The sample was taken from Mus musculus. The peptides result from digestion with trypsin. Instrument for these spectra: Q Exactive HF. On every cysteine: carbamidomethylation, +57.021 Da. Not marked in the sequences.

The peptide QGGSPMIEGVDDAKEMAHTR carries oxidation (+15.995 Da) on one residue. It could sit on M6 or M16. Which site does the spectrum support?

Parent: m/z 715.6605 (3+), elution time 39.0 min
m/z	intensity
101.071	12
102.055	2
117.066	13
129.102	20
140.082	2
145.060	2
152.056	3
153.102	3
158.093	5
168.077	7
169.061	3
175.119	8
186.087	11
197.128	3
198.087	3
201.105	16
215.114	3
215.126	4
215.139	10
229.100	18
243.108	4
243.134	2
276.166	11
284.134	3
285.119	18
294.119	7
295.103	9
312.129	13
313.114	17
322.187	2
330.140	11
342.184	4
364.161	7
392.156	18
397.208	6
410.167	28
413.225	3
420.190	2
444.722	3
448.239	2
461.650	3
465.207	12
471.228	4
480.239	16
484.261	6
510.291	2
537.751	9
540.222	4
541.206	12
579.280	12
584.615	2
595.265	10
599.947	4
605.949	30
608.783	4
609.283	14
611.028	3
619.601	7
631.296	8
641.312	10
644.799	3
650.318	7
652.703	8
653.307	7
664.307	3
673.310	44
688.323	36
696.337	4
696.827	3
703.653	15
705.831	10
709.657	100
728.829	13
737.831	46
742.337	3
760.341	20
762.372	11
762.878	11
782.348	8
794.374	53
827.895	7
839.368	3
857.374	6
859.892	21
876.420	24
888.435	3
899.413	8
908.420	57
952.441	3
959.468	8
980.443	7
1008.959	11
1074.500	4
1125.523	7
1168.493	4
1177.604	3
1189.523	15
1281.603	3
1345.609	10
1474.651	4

Assigned site M16: QGGSPMIEGVDDAKEM(ox)AHTR. y12²⁺ at 673.310, y13²⁺ at 737.831 and y14²⁺ at 794.374 will fit M16 but will not fit M6.

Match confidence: 0.99
Marked peaks: {"101.071": "a1", "102.055": "Imm-E", "117.066": "int GS-CO", "145.060": "int GS", "158.093": "a2", "168.077": "b2-H2O", "169.061": "b2-NH3", "175.119": "y1", "186.087": "b2", "201.105": "int PM-CO", "215.114": "a3", "215.139": "int IE-CO", "229.100": "int PM", "243.108": "b3", "243.134": "int IE", "276.166": "y2", "312.129": "b4-H2O", "313.114": "b4-NH3", "330.140": "b4", "342.184": "int PMI", "410.167": "b5-NH3", "413.225": "y3", "444.722": "y7²⁺", "448.239": "y8-CH4SO²⁺", "471.228": "y8-H2O²⁺", "480.239": "y8²⁺", "484.261": "y4", "537.751": "y9²⁺", "540.222": "b6-H2O", "541.206": "b6-NH3", "595.265": "y10²⁺", "631.296": "y5", "641.312": "y12-CH4SO²⁺", "644.799": "y11²⁺", "653.307": "b7-H2O", "664.307": "y12-H2O²⁺", "673.310": "y12²⁺", "696.337": "y6-CH4SO", "705.831": "y13-CH4SO²⁺", "709.657": "prec-H2O³⁺", "728.829": "y13-H2O²⁺", "737.831": "y13²⁺", "760.341": "y6", "762.372": "y14-CH4SO²⁺", "762.878": "y14-CH4SO²⁺ M+1", "782.348": "b8-H2O", "794.374": "y14²⁺", "827.895": "y15-CH4SO²⁺", "839.368": "b9-H2O", "857.374": "b9", "859.892": "y15²⁺", "876.420": "y16-CH4SO²⁺", "888.435": "y7", "899.413": "y16-H2O²⁺", "908.420": "y16²⁺", "959.468": "y8", "980.443": "y18²⁺", "1008.959": "y19²⁺", "1074.500": "y9", "1125.523": "y10-CH4SO", "1168.493": "b12-H2O", "1189.523": "y10", "1345.609": "y12", "1474.651": "y13"}